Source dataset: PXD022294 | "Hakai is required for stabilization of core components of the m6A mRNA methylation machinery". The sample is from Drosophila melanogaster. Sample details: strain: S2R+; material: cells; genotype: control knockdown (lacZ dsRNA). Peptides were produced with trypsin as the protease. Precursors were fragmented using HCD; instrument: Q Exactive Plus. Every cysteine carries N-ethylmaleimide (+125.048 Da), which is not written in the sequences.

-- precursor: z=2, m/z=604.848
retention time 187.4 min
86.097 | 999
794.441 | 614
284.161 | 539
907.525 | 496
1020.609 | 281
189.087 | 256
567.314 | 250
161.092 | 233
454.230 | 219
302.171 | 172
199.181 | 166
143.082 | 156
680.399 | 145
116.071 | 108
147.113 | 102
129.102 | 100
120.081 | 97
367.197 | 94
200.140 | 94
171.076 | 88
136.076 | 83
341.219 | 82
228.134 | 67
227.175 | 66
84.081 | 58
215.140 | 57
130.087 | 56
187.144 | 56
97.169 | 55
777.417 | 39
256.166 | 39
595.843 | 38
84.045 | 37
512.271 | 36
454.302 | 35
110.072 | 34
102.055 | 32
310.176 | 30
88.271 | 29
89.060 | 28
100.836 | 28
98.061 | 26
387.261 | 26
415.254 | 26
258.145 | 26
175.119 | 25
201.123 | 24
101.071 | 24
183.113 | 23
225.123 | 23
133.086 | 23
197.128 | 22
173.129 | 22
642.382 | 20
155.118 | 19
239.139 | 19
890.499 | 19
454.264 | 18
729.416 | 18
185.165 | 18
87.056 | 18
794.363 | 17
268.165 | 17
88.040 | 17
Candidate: STLLNILSGYK
Assignment confidence: 0.99
Alternatives: n/a
Modifications: none
Elemental formula: C55H93N13O17
Monoisotopic mass: 1207.6812 Da
Precursor neutral mass: 1207.681 Da
Order not fixed by the main ion series: S1-T2
Annotation:
m/z 86.10: immonium L/I
m/z 794.44: y7
m/z 284.16: y5^2+
m/z 907.53: y8
m/z 1020.61: y9
m/z 189.09: b2
m/z 567.31: y5
m/z 161.09: a2
m/z 454.23: y4
m/z 302.17: b3
m/z 199.18: int LL-CO
m/z 680.40: y6
m/z 147.11: y1
m/z 129.10: y1-H2O
m/z 367.20: y3
m/z 200.14: int LN-CO
m/z 171.08: b2-H2O
m/z 136.08: immonium Y
m/z 341.22: int LLN
m/z 228.13: int LN
m/z 227.18: int LL
m/z 84.08: immonium K-NH3
m/z 215.14: int TL
m/z 130.09: y1-NH3
m/z 187.14: int TL-CO
m/z 777.42: y7-NH3
m/z 595.84: parent-H2O^2+
m/z 512.27: b5-NH3
m/z 454.30: int LLNI
m/z 310.18: y2
m/z 387.26: a4
m/z 415.25: b4
m/z 258.15: int LSG
m/z 201.12: int LS
m/z 183.11: int LS-H2O
m/z 197.13: int TL-H2O
m/z 173.13: int LS-CO
m/z 642.38: b6
m/z 890.50: y8-NH3
m/z 454.26: y8^2+
m/z 87.06: immonium N